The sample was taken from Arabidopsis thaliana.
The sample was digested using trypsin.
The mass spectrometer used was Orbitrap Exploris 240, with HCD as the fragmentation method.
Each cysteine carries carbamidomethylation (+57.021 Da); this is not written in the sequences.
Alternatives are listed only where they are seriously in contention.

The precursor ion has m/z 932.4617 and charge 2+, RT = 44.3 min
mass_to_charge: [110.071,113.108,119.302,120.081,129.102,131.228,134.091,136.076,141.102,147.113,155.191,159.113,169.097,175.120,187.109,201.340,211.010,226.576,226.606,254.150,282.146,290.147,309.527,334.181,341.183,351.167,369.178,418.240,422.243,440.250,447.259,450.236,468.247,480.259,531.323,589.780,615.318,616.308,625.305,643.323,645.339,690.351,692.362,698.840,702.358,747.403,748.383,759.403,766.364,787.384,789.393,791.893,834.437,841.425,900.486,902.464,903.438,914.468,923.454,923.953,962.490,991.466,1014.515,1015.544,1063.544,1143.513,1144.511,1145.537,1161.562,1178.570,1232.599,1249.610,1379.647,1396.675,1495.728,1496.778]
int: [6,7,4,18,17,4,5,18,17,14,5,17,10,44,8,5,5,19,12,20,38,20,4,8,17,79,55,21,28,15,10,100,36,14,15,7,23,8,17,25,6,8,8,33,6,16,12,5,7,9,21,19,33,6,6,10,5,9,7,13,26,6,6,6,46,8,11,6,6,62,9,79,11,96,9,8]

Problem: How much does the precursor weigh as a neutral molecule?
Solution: Taking the proton mass 1.00728 off the m/z and then multiplying by 2 gives 1862.909 Da.

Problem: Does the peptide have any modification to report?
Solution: Yes, the peptide carries cyclisation to pyroglutamate on the N-terminus.

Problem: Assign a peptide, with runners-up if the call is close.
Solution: (pyro)-QAVSVFADTQSSEIKDR
Confidence in the match: firm, 99%

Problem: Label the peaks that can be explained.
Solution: 120.081 -> imm. F; 159.113 -> internal-VS-28; 169.097 -> internal-VS-18; 175.120 -> y1; 187.109 -> internal-VS; 254.150 -> a3; 282.146 -> b3; 290.147 -> y2; 341.183 -> a4; 351.167 -> b4-18; 369.178 -> b4; 418.240 -> y3; 440.250 -> a5; 450.236 -> b5-18; 468.247 -> b5; 531.323 -> y4; 589.780 -> y10^2; 615.318 -> b6; 616.308 -> y11-18^2; 625.305 -> y11^2; 698.840 -> y12^2; 747.403 -> y6; 748.383 -> y13^2; 791.893 -> y14^2; 834.437 -> y7; 841.425 -> y15^2; 923.454 -> parent-18^2; 923.953 -> parent-17^2; 962.490 -> y8; 1063.544 -> y9; 1178.570 -> y10; 1232.599 -> y11-17; 1249.610 -> y11; 1379.647 -> y12-17; 1396.675 -> y12; 1495.728 -> y13

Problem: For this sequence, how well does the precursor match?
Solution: The deviation from the calculated m/z of 932.4578 is +4.2 ppm.

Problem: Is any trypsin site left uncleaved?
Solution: 1, located after K15.

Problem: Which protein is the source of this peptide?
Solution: Beta-adaptin-like protein A (BETAA-AD, Q9LDK9), residues 566 to 582; number of other genes with the same peptide: 4.

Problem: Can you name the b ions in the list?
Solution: b3, b4, b5 and b6.